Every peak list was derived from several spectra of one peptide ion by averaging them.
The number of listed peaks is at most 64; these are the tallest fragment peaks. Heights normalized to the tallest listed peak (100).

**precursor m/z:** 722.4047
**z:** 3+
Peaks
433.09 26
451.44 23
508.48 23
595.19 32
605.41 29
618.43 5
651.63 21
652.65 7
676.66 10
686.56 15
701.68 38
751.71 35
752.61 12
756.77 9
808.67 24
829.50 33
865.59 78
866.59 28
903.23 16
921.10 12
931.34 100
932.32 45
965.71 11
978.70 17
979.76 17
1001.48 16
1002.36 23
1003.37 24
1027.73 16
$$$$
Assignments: 451.44 -> y1+ +K(itraq8); 508.48 -> y2+ +G; 808.67 -> y5+ +DAN; 865.59 -> y6+ +G; 978.70 -> y7+ +I; 651.63 -> y9++ +YC(cam); 751.71 -> b4+; 433.09 -> b5++ +L; 1027.73 -> b6+ +Y; 829.50 -> b12++; 605.41 -> y3-NH3+; 752.61 -> b4+ isotope; 866.59 -> y6+ isotope
Ranked matches:
1) (itraq8)-LVPHLYC(cam)IGDANGK(itraq8) (prob. 99%)
Modifications: an iTRAQ 8-plex tag on the N-terminus, carbamidomethylation on C7 and an iTRAQ 8-plex tag on K14
Theoretical neutral mass: 2164.1924 Da
Bonds covered: 8 of 13
Protein: Dihydrolipoyl dehydrogenase 2, chloroplastic (LPD2, F4JLP5)
Protein's organism: Arabidopsis thaliana

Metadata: Species sampled: Arabidopsis thaliana. Fragmentation technique: CID. Fragment m/z values are accurate only to about 0.5.